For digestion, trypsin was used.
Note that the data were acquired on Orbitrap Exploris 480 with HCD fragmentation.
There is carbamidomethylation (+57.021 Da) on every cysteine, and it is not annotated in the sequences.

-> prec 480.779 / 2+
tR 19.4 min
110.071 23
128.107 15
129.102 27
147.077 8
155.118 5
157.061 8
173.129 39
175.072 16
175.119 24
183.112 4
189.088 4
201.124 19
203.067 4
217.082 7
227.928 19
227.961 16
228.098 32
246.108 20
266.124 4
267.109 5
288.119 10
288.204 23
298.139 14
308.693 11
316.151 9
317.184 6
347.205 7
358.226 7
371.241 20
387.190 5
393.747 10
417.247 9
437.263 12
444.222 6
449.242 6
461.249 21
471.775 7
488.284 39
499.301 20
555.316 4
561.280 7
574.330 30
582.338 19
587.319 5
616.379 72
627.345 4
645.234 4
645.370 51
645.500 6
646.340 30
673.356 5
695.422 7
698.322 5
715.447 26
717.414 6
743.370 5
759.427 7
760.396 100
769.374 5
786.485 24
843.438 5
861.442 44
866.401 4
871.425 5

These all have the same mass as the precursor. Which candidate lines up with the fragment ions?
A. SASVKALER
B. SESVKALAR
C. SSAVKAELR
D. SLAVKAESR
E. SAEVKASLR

C
Number of matched b and y ions: 9 for A, 3 for B, 14 for C, 3 for D and 6 for E.

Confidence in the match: 99%
Labelled peaks:
  147.077 a2
  157.061 b2-H2O
  175.072 b2
  175.119 y1
  228.098 b3-H2O
  246.108 b3
  288.204 y2
  308.693 y5(2+)
  358.226 y6(2+)
  393.747 y7(2+)
  417.247 y3
  437.263 y8(2+)
  471.775 precursor-H2O(2+)
  488.284 y4
  616.379 y5
  673.356 b7
  715.447 y6
  786.485 y7